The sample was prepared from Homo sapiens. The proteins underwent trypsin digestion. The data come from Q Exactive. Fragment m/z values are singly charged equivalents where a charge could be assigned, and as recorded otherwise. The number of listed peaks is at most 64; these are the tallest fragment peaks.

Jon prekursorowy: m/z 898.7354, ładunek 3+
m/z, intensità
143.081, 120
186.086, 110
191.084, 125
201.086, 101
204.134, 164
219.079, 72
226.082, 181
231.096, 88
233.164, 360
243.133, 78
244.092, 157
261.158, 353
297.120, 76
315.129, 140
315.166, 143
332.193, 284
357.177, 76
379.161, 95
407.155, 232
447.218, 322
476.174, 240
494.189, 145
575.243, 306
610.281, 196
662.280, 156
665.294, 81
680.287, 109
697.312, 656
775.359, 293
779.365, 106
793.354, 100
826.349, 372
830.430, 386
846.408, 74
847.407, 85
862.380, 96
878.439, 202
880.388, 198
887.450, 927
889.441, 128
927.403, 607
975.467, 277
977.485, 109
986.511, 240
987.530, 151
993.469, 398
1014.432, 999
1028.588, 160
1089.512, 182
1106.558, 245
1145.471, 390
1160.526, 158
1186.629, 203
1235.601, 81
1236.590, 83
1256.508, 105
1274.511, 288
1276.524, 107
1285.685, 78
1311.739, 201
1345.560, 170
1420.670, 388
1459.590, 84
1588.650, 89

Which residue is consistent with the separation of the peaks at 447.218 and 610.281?
Delta = 163.063; match: tyrosine (Y) (residue mass 163.063).

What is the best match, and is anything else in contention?
LFASDMQSLIENAEMSTESYDQGK
Confidence: 99%

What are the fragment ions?
1014.43 y9
697.31 y6
927.40 y8
993.47 b9
1145.47 y10
1420.67 b13
826.35 y7
233.16 a2
261.16 b2
447.22 y4
1274.51 y11
332.19 b3
975.47 b9-18
1106.56 b10
407.16 int YDQ
880.39 b8
610.28 y5
1089.51 b10-17
226.08 int EN-18
1345.56 y12
204.13 y2
244.09 int EN
494.19 int SYDQ
315.17 y3-17
315.13 int ENA
191.08 int MS-28
186.09 int NA
680.29 y6-17
1256.51 y11-18
201.09 int AE
793.35 b7
862.38 b8-18
1588.65 y14
231.10 int TE
1459.59 y13
665.29 b6
1235.60 b11
243.13 int IE
297.12 int ENA-18
357.18 int IEN
219.08 int MS